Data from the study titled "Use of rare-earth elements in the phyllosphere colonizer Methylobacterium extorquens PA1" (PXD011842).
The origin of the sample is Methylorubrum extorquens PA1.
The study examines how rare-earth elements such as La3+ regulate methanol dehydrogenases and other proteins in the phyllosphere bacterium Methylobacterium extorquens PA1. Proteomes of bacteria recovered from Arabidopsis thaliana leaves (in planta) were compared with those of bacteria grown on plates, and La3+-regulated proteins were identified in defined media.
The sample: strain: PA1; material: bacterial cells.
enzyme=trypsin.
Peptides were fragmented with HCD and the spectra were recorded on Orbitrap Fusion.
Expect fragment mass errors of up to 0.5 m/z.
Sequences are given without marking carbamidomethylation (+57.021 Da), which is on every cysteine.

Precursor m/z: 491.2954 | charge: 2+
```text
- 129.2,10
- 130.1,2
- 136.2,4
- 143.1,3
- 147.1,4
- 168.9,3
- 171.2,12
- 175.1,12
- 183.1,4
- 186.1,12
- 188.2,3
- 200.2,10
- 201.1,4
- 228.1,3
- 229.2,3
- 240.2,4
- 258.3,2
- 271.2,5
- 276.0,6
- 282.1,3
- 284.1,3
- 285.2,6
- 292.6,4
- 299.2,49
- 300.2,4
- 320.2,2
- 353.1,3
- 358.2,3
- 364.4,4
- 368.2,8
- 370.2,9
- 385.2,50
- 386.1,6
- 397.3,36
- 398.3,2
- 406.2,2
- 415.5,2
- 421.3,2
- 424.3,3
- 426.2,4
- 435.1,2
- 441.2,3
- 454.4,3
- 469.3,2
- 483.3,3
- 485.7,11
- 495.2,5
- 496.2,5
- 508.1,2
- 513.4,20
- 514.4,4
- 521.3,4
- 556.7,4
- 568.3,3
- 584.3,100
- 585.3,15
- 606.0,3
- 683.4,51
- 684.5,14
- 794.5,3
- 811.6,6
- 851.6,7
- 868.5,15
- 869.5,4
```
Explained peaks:
143.1 → a2
171.2 → b2
175.1 → y1
282.1 → b3-NH3
299.2 → b3
370.2 → a4
385.2 → y3
386.1 → y3 13C
398.3 → b4
406.2 → y7++
469.3 → b5
513.4 → y4
514.4 → y4 13C
584.3 → y5
585.3 → y5 13C
683.4 → y6
684.5 → y6 13C
794.5 → y7-NH3
868.5 → y8
869.5 → y8 13C
Candidate: LGQVAQPLR [99%]
Modifications: none; Chemical formula: C43H76N14O12; Monoisotopic mass: 980.5767 Da; Mass error: -0.5 ppm; Matched intensity: 62%; Bond coverage: 7 of 8; Source protein: Glutamate--tRNA ligase 1 (gltX1, A9W910); Protein's organism: Methylorubrum extorquens; Order not fixed by the main ion series: P7-L8